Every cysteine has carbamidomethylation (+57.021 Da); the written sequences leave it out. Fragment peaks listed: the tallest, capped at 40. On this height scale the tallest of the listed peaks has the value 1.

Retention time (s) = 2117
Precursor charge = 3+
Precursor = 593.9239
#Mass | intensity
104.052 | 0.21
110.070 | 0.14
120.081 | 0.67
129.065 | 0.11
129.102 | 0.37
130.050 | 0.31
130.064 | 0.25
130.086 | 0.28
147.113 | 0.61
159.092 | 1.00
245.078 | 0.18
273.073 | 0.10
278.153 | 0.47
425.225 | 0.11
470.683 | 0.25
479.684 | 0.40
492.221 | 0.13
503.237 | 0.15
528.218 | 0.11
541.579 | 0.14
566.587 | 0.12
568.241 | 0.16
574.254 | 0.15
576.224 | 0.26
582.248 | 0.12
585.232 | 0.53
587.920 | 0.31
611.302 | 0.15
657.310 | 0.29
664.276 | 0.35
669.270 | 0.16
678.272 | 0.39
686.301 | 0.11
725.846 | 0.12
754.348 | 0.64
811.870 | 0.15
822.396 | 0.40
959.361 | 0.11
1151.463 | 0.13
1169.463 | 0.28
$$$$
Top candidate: [Carbamyl]-NDGHYRGDPNWFMK (0.99)
PTMs: carbamylation on the N-terminus
Chemical formula: C78H106N24O23S
Error: -4.8 ppm
Bonds covered: 10 of 13
Source protein: Transgelin (TAGLN, Q01995)
Protein positions: 141-154
Organism: Homo sapiens
Measured neutral mass: 1778.750 Da
Stretches of unproven order: Y5-D8
Assignments: 147.113 [y1 +K]; 278.153 [y2 +M]; 425.225 [y3 +F]; 611.302 [y4 +W]; 822.396 [y6 +PN]; 657.310 [y10^2]; 725.846 [y11^2 +H]; 754.348 [y12^2 +G]; 503.237 [y12^3]; 811.870 [y13^2 +D]; 541.579 [y13^3]; 479.684 [b8^2]; 528.218 [b9^2 +P]; 1169.463 [b10 +N]; 585.232 [b10^2]; 678.272 [b11^2 +W]; 129.102 [y1-18]; 130.086 [y1-17]; 470.683 [b8-18^2]; 1151.463 [b10-18]; 576.224 [b10-18^2]; 669.270 [b11-18^2]; 587.920 [precursor-18^3]; 492.221 [int. YRGD]; 104.052 [M immonium]; 110.070 [H immonium]; 120.081 [F immonium]; 159.092 [W immonium]

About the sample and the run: Species of origin: Homo sapiens. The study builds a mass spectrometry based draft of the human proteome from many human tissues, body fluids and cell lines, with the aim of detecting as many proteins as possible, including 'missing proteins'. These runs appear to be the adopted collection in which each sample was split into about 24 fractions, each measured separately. Cleavage enzyme: trypsin. Spectra were acquired by HCD fragmentation.